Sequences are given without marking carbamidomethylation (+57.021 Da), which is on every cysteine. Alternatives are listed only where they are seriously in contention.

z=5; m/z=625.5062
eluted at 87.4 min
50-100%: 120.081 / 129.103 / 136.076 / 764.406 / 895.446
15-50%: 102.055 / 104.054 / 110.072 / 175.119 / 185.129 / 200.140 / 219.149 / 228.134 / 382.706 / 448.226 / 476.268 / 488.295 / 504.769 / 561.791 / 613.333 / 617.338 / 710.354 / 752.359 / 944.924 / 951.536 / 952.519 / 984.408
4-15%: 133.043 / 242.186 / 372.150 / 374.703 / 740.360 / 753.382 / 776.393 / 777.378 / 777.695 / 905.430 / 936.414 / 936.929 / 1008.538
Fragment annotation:
  175.12 y1 +R
  488.30 y4 +NAK
  617.34 y5 +E
  764.41 y6 +F
  382.71 y6++
  895.45 y7 +M
  448.23 y7++
  1008.54 y8 +L
  504.77 y8++
  561.79 y9++ +N
  740.36 y18+++
  242.19 b2 +LK
  613.33 b5 +NQE
  776.39 b6 +Y
  905.43 b7 +E
  944.92 b15++
  936.41 b15-NH3++
  200.14 int AK
  228.13 int LN
  372.15 int NQE
  102.06 Imm-E
  104.05 Imm-M
  110.07 Imm-H
  120.08 Imm-F
  133.04 Imm-C(cam)
  136.08 Imm-Y
Interpretation: LKNQEYETLDHLECDLNLMFENAKR
Chance of being right: 98%
Modifications: only the fixed ones
Molecular formula: C134H211N37O45S2
Theoretical neutral mass: 3122.4801 Da
Precursor error: +4.6 ppm
Share of listed intensity explained: 76%
Bond coverage: 12 of 24
From protein: Protein polybromo-1 (PBRM1, Q86U86)
Position in protein: 437-461
Taxon: Homo sapiens
Precursor neutral mass: 3122.495 Da

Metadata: The biological source of the sample is Homo sapiens. Sample conditions: extract: whole proteome; method: triplex SILAC (light/medium/heavy), basic reversed-phase fractionation, Q Exactive; silac mix: light DMSO, medium lenalidomide 1 uM, heavy lenalidomide 10 uM; fraction: 09. Protein digestion was performed with trypsin. Fragmentation | HCD.